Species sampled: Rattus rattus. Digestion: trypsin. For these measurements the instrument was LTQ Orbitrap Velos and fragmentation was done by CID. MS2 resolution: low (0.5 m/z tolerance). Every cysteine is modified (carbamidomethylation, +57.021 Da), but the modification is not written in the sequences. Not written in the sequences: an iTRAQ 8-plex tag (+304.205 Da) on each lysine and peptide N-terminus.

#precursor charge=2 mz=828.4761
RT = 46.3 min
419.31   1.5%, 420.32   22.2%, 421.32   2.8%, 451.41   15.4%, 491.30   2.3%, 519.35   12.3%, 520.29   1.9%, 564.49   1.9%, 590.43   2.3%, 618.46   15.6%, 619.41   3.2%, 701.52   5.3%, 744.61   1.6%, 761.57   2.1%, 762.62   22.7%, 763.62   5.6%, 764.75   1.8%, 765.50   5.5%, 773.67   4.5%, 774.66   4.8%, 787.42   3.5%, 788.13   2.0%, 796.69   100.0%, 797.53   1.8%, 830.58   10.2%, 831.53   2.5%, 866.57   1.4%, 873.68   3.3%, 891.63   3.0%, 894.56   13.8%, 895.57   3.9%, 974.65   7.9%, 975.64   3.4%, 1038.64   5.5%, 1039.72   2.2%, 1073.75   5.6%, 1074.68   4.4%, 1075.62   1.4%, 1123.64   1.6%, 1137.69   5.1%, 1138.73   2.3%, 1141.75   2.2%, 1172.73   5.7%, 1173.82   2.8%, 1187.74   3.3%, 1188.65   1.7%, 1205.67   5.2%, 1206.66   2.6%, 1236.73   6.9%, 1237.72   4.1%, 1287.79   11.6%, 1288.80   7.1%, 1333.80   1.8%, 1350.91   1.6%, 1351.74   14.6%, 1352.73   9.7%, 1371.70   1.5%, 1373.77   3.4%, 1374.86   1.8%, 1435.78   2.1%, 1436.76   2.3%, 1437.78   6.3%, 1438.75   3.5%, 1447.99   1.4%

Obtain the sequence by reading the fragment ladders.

The precursor at m/z 828.4761, charge 2+, has a neutral mass of 1654.938 Da.

Start at 19.018 (water plus a proton) and follow the y series from the C-terminus:
y1 451.41: +432.39 = K(+304.21)
y2 564.49: +113.08 = L/I
y4 762.62: +198.13 = a gap that may be P + T, or V + V (this step gives no order)
y5 891.63: +129.01 = E
y6 1038.64: +147.01 = possibly F, or M(+15.99)
y7 1137.69: +99.05 = V
y8 1236.73: +99.04 = V
Remainder from the last y ion to MH+: 419.21 = D with the terminal +304.21

b series, reading in from the N-terminus, initial value a proton (1.007):
b1 420.32: +419.31 = D with the terminal +304.21
b2 519.35: +99.03 = V
b3 618.46: +99.11 = V
b4 765.50: +147.04 = possibly F, or M(+15.99)
b5 894.56: +129.06 = E
b 1205.67: +311.11 = a stretch of undetermined residues
Last b -> MH+ - H2O (whole peptide): 432.26 = K(+304.21)

Together the steps give DVV{147.04}E{198.13}LK, with each open stretch written as its mass. L stands for leucine or isoleucine, which have the same mass.

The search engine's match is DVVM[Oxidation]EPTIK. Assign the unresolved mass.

M[Oxidation] accounts for the 147.04 gap (calc. 147.035).
PT accounts for the 198.13 gap (calc. 198.100).
Peptide mass: 1654.943 Da (calculated).

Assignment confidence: 99%
Peak assignments: b1 = 420.32 | b1 iso1 = 421.32 | y1 = 451.41 | a2 = 491.30 | b2 = 519.35 | b2 iso1 = 520.29 | y2 = 564.49 | a3 = 590.43 | b3 = 618.46 | b3 iso1 = 619.41 | y4-H2O = 744.61 | y4 = 762.62 | y4 iso1 = 763.62 | b4 = 765.50 | y5-H2O = 873.68 | y5 = 891.63 | b5 = 894.56 | b5 iso1 = 895.57 | y6 = 1038.64 | y6 iso1 = 1039.72 | y7 = 1137.69 | y7 iso1 = 1138.73 | b8-H2O = 1187.74 | b8 = 1205.67 | b8 iso1 = 1206.66 | y8 = 1236.73 | y8 iso1 = 1237.72